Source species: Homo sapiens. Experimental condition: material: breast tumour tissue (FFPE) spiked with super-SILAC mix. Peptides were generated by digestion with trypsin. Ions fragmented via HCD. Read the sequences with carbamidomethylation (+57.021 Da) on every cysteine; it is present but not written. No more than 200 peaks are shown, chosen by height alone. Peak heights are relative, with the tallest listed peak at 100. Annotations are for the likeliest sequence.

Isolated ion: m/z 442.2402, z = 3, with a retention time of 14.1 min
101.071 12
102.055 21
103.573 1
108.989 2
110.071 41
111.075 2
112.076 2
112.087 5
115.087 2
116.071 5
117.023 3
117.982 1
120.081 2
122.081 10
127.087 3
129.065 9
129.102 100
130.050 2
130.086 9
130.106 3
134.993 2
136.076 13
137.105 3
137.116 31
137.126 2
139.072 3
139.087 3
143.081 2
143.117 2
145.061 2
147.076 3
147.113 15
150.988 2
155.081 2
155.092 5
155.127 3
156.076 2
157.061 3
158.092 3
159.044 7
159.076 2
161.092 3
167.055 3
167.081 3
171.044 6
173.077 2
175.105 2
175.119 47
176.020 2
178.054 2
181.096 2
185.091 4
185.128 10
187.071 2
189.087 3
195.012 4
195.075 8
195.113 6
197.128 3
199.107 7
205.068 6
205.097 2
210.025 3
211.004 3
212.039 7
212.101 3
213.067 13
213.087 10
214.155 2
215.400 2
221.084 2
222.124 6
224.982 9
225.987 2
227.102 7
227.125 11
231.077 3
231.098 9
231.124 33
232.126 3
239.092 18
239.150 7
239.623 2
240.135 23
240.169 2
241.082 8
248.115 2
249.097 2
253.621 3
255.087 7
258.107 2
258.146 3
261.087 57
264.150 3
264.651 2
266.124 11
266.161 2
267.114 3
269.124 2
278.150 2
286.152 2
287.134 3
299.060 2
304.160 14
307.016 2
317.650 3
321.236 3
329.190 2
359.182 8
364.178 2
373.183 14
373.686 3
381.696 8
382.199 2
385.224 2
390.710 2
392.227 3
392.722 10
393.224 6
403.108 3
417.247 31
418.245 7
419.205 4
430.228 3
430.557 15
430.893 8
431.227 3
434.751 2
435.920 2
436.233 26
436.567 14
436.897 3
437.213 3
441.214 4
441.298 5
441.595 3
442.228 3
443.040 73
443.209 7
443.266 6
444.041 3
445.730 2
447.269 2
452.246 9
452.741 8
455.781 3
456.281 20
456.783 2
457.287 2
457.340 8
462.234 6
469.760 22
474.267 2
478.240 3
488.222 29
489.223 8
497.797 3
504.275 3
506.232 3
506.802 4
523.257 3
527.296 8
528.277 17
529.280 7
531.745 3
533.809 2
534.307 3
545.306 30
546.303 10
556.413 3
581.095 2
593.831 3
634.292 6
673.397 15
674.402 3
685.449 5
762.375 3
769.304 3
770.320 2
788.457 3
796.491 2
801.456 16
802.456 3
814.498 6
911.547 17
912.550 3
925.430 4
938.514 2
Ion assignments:
m/z 175.119: y1
m/z 304.160: y2
m/z 417.247: y3
m/z 545.306: y4
m/z 673.397: y5
m/z 801.456: y6
m/z 938.514: y7
m/z 469.760: y7++
m/z 533.809: y8++
m/z 158.092: y1-NH3
m/z 286.152: y2-H2O
m/z 287.134: y2-NH3
m/z 527.296: y4-H2O
m/z 528.277: y4-NH3
m/z 264.150: y4-H2O++
m/z 392.227: y6-H2O++
m/z 392.722: y6-NH3++
m/z 241.082: b2-H2O
m/z 185.091: b3-H2O++
m/z 506.232: b4-H2O
m/z 253.621: b4-H2O++
m/z 634.292: b5-H2O
m/z 317.650: b5-H2O++
m/z 381.696: b6-H2O++
m/z 445.730: b7-H2O++
m/z 102.055: a1
m/z 231.098: a2
m/z 436.233: parent-H2O+++
m/z 523.257: internal-EKHQ
m/z 101.071: imm(Q)
m/z 110.071: imm(H)
m/z 112.087: imm(R-NH3)
m/z 111.075: imm(H) isotope
m/z 264.651: y4-H2O++ isotope
m/z 382.199: b6-H2O++ isotope
m/z 393.224: y6-NH3++ isotope
m/z 436.567: parent-H2O+++ isotope
m/z 436.897: parent-H2O+++ 2nd isotope
m/z 529.280: y4-NH3 isotope
m/z 534.307: y8++ isotope
m/z 674.402: y5 isotope
m/z 802.456: y6 isotope
Suggested sequence: EEKHQKQLER (confidence 0.99)
Modifications: none
Molecular formula: C55H93N19O19
Theoretical neutral mass: 1323.6895 Da
Intensity explained: 31%
Backbone bonds with an ion: 8 of 9